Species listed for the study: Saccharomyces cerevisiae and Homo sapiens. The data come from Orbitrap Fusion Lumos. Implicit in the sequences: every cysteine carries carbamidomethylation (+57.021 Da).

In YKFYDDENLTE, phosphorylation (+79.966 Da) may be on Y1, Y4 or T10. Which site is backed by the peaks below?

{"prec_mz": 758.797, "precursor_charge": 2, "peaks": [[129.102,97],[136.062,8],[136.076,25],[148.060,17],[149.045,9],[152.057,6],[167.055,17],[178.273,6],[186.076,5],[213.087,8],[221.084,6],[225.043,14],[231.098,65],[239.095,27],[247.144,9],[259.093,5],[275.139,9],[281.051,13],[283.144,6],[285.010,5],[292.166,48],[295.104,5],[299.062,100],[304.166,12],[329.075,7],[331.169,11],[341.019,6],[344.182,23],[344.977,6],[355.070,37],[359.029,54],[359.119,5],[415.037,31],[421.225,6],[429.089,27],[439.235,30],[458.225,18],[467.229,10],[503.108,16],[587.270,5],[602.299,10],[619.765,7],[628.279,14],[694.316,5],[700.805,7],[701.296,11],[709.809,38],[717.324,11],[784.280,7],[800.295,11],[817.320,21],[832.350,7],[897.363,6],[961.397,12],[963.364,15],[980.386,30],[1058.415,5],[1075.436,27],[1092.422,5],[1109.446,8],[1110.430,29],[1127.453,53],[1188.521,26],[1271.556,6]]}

Ion evidence (b7 at 961.397, b8 at 1075.436 and b9 at 1188.521) fits T10, not Y4. Judged by b2 at 292.166, b3 at 439.235 and b8 at 1075.436, the fit is to T10 and not to Y1. The residue carrying it is T10: YKFYDDENLT(+79.97)E.

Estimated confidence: almost certain
Matched peaks: 148.060 y1; 329.075 y2; 292.166 b2; 439.235 b3; 602.299 b4; 717.324 b5; 832.350 b6; 961.397 b7; 1075.436 b8; 1188.521 b9; 231.098 y2-H3PO4; 344.182 y3-H3PO4; 458.225 y4-H3PO4; 587.270 y5-H3PO4; 817.320 y7-H3PO4; 980.386 y8-H3PO4; 1127.453 y9-H3PO4; 628.279 y10-H3PO4++; 275.139 b2-NH3; 421.225 b3-H2O; 1058.415 b8-NH3; 1271.556 b10-H3PO4; 709.809 precursor-H3PO4++; 295.104 internal LT(+79.97); 359.119 internal DEN; 136.076 Imm-Y